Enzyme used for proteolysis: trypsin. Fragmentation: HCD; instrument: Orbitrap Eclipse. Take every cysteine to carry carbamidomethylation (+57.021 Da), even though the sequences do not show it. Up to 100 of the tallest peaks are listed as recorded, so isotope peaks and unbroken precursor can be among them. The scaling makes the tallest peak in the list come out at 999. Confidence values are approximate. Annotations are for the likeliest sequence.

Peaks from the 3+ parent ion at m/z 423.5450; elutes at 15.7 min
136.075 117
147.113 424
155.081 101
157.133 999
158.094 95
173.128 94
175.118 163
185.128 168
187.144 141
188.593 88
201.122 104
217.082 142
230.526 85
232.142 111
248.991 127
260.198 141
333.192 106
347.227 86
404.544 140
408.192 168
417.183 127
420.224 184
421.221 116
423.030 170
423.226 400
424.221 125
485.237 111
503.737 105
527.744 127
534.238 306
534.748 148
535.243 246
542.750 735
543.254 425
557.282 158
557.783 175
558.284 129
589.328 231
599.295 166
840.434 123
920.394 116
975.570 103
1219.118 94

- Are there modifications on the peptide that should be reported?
  No reportable modification.

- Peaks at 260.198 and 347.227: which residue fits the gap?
  That is a gap of 87.029, so it matches serine (S) (residue mass 87.032).

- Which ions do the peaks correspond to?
  y1 +K 147.113 | y2 +L 260.198 | y3 +S 347.227 | y5 +NQ 589.328 | y7 +NH 840.434 | y8^2 +E 485.237 | y9^2 +D 542.750 | y10^2 +L 599.295 | b2 +AL 185.128 | y9-NH3^2 534.238 | a2 157.133 | int SL-CO 173.128 | int SL 201.122 | y9^2 iso1 543.254

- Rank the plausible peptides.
  ALDENHNQSLK (99%)